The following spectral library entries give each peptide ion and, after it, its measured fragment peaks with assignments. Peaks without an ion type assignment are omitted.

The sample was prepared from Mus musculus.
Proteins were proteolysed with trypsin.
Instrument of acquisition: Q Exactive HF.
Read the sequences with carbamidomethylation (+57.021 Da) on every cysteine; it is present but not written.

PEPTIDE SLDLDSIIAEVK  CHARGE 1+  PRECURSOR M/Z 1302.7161
129.102	9.1 y1-H2O
147.113	8.9 y1
173.129	33.2 a2
185.129	10.7 int IA
201.087	7.9 int AE
201.123	51.6 b2
229.118	33.2 int LD
246.181	31.5 y2
314.169	24.1 int IAE
314.207	10.3 int SII
316.150	100.0 b3
344.146	21.2 int DLD
357.215	9.6 y3-H2O
401.240	10.4 a4
429.234	35.6 b4
431.175	12.4 int DLDS
446.260	49.7 y4
516.266	10.3 a5
544.261	32.6 b5
559.345	34.9 y5
613.282	35.6 b6-H2O
631.294	25.5 b6
726.370	12.5 b7-H2O
759.460	11.0 y7
Estimated confidence: confident, 99%

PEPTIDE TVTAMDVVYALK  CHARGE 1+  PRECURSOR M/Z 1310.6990
129.102	12.6 y1-H2O
136.076	18.6 immonium Y
147.113	21.8 y1
173.093	22.8 int TA
173.129	12.2 a2
201.124	58.0 b2
260.199	14.6 y2
302.174	13.8 b3
331.235	14.2 y3
334.176	18.8 int VYA
419.158	100.0 int TAMD
494.301	20.5 y4
601.267	71.6 b6-H2O
619.280	28.1 b6
700.341	22.9 b7-H2O
718.346	21.9 b7
Estimated confidence: confident, 99%